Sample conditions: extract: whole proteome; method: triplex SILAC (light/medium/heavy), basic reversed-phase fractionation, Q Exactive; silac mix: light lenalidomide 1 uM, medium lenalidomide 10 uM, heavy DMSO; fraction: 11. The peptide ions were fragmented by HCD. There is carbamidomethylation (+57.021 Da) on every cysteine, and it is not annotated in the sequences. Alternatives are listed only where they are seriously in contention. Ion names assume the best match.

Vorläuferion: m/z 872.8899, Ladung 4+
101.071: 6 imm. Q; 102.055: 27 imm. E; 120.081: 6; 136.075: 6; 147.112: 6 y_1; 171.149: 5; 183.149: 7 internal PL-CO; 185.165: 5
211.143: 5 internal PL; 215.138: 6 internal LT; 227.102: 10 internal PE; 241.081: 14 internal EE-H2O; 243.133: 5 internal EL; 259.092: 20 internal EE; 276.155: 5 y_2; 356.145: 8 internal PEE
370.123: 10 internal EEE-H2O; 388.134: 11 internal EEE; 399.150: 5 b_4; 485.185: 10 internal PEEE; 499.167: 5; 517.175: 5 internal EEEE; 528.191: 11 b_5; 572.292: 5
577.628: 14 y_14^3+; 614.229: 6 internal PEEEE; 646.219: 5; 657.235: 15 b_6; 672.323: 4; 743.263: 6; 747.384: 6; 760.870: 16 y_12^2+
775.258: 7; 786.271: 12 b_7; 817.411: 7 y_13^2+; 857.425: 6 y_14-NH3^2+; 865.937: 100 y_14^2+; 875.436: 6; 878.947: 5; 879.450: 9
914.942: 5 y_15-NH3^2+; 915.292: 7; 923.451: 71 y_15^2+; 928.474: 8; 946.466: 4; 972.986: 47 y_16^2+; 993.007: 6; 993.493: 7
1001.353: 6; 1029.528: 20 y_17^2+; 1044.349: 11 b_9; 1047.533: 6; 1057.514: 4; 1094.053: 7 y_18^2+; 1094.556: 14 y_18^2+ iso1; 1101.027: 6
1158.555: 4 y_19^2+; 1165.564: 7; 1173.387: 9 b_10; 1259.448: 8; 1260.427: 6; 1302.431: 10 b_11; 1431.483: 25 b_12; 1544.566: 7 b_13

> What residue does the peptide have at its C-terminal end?
K = lysine.

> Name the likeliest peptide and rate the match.
1) GDPEEEEEEEEELVDPLTTVREQCEQLEK (confidence 0.99)

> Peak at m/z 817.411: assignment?
m/z 817.411 is due to y_13^2+, that is, the last 13 residues (LTTVREQCEQLEK), charge 2+.

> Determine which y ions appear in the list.
y1, y2, y12, y13, y14, y15, y16, y17, y18 and y19.

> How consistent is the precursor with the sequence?
With a calculated m/z of 872.8900, the error comes to -0.1 ppm.